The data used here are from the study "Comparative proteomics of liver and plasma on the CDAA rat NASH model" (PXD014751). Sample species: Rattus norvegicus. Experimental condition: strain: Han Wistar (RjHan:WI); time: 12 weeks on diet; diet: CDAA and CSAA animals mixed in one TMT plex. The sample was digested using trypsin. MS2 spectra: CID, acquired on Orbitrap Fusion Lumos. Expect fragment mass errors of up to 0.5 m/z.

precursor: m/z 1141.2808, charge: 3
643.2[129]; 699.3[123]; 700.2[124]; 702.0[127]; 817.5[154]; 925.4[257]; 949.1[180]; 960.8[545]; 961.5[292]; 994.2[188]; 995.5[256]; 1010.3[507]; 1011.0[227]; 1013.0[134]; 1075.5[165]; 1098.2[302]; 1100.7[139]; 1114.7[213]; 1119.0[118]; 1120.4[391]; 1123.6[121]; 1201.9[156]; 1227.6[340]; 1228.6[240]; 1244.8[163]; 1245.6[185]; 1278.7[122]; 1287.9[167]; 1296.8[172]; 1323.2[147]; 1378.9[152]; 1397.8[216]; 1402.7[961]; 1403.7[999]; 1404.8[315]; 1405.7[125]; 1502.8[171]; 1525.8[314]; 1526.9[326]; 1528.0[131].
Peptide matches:
- [+229.1629]-GC[+57.0215]VQQLQAIGLQ[+0.9840]PLLAVPTEEEPDSAAK[+229.1629], probability 40%
- [+229.1629]-GC[+57.0215]VQQLQAIGLQPLLAVPTEEEPDSAAK[+229.1629] via the M+1 peak, probability 20%
Fragment matches (top candidate):
643.2[129] [?]; 699.3[123] [b11++]; 700.2[124] [?]; 702.0[127] [y11++]; 817.5[154] [y6]; 925.4[257] [b15++]; 949.1[180] [?]; 960.8[545] [b16++]; 961.5[292] [?]; 994.2[188] [?]; 995.5[256] [?]; 1010.3[507] [b17++]; 1011.0[227] [?]; 1013.0[134] [y17++]; 1075.5[165] [y8]; 1098.2[302] [y19++]; 1100.7[139] [b19-H2O++]; 1114.7[213] [b8]; 1119.0[118] [?]; 1120.4[391] [?]; 1123.6[121] [?]; 1201.9[156] [?]; 1227.6[340] [b9]; 1228.6[240] [b9 isotope]; 1244.8[163] [?]; 1245.6[185] [?]; 1278.7[122] [?]; 1287.9[167] [?]; 1296.8[172] [?]; 1323.2[147] [?]; 1378.9[152] [?]; 1397.8[216] [b11]; 1402.7[961] [y11]; 1403.7[999] [y11 isotope]; 1404.8[315] [?]; 1405.7[125] [?]; 1502.8[171] [?]; 1525.8[314] [?]; 1526.9[326] [b12]; 1528.0[131] [b12 isotope].